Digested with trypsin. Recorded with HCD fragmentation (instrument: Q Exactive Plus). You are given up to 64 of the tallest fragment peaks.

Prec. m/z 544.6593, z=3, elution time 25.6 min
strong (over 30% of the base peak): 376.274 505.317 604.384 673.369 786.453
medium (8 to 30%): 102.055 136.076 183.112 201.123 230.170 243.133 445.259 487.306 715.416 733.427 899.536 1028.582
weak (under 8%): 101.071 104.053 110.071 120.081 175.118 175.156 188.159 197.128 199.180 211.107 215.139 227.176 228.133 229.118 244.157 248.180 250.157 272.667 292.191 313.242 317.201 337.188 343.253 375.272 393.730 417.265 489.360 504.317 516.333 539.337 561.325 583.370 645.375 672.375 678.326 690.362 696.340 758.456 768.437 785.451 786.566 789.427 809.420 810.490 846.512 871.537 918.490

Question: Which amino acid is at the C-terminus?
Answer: Lysine, written K.

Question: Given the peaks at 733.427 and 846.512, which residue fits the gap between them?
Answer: Between the peaks lies a gap of 113.085, matching leucine or isoleucine (L/I), for which the residue mass is 113.084.

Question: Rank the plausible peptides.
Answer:
- (tmt)-SQVELLEVEK(tmt), 99%

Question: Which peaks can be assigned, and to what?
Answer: 376.274 (y1), 505.317 (y2), 604.384 (y3), 733.427 (y4), 846.512 (y5), 317.201 (b1), 445.259 (b2), 673.369 (b4), 786.453 (b5), 899.536 (b6), 1028.582 (b7), 487.306 (y2-H2O), 244.157 (y2-H2O^2), 715.416 (y4-H2O), 768.437 (b5-H2O), 417.265 (a2), 516.333 (a3), 645.375 (a4), 758.456 (a5), 871.537 (a6), 199.180 (int LL-CO), 201.123 (int VE-CO), 211.107 (int VE-H2O), 215.139 (int EL-CO), 227.176 (int LL), 228.133 (int QV), 229.118 (int VE), 243.133 (int EL), 101.071 (imm(Q)), 102.055 (imm(E)), 230.170 (intact tag)

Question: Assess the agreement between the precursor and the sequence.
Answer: Calculated m/z 544.6589 implies an error of +0.8 ppm.

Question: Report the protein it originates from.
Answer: MORC family CW-type zinc finger 4 (MORC4, A0A8V0YQ55), residues 818 to 827; number of other genes with the same peptide: 1.

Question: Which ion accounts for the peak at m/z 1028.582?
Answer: That's b7 at m/z 1028.582, in other words the first 7 residues (SQVELLE), charge 1+.